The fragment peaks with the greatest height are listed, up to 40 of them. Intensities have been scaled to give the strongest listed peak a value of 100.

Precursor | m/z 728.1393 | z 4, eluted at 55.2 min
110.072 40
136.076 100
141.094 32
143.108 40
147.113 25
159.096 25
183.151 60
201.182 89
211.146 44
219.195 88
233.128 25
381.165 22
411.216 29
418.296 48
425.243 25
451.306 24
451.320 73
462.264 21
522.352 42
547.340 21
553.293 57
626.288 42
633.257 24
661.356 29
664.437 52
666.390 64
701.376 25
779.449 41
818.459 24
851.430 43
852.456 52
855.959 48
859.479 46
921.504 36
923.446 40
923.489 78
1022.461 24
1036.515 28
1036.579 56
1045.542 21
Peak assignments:
451.32,y1
522.35,y2
664.44,y4
779.45,y5
1045.54,y7
701.38,y10++
855.96,y13++
553.29,b2
666.39,b3
852.46,b5
923.49,b6
1036.58,b7
183.15,internal-PL-CO
211.15,internal-PL
425.24,internal-PLVD
110.07,immonium H
136.08,immonium Y
ID: (itraq8)-TM(ox)LGEALYPLVDQLEHDAAAK(itraq8) (very strong, 99%)
Chemical formula: C115[13C]14H209N31[15N]2O40S
Precursor error: -6.3 ppm
Intensity explained: 52%
Backbone bonds with an ion: 12 of 20
Precursor neutral mass: 2908.528 Da
Order not shown by the fragments: T1-M2, G4-E5, P9-V11, D12-L14, E15-H16

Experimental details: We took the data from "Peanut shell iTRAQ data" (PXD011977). The sample analysed here came from Arachis hypogaea. Sample details: run type: fraction series; material: shell; extract: high-pH reversed-phase peptide fraction; itraq channels: mixed treatment conditions. Peptides were produced with trypsin as the protease. Which instrument? TripleTOF 5600.